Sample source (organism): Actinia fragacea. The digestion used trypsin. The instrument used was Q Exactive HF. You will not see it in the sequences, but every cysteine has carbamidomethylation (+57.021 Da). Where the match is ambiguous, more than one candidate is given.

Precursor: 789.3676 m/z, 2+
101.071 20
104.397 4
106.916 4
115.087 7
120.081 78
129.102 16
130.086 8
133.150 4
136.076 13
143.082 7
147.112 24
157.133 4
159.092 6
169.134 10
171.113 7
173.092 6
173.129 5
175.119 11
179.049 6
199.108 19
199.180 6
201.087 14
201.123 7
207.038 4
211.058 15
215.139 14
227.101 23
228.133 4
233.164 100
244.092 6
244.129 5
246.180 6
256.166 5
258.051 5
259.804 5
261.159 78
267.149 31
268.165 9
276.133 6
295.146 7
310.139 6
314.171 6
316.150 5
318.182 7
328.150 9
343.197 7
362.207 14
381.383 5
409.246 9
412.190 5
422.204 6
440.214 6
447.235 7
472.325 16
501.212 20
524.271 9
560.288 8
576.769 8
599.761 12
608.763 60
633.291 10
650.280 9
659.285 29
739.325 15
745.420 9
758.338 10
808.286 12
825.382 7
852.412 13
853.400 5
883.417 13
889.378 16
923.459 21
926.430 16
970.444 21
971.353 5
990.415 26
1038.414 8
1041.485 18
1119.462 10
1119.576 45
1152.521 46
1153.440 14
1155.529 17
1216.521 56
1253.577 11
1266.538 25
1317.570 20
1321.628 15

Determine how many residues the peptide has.
It contains 13 residues.

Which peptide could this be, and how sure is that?
1. FITPETMSM(+15.99)DYVK (95%)

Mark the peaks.
- imm. F, 120.08
- y1-H2O, 129.10
- y1-NH3, 130.09
- imm. Y, 136.08
- y1, 147.11
- internal TP-CO, 171.11
- internal TP, 199.11
- internal IT, 215.14
- internal PE, 227.10
- a2, 233.16
- y2, 246.18
- b2, 261.16
- internal TPE-H2O, 310.14
- internal TPE, 328.15
- b3, 362.21
- y3, 409.25
- y4, 524.27
- y10-CH4SO^2, 576.77
- y10-H2O^2, 599.76
- y10^2, 608.76
- y11-H2O^2, 650.28
- y11^2, 659.29
- y6, 758.34
- y7-CH4SO, 825.38
- y7, 889.38
- y8-CH4SO, 926.43
- y8, 990.42
- y9, 1119.46
- y10-CH4SO, 1152.52
- y10, 1216.52
- y11-CH4SO, 1253.58
- y11, 1317.57

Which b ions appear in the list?
b2 and b3.

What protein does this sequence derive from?
Uncharacterized protein LOC116290938 (LOC116290938, A0A6P8HMQ5, Actinia tenebrosa), residues 562 to 574 (other genes whose proteins hold it: 1).

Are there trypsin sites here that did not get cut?
There are none.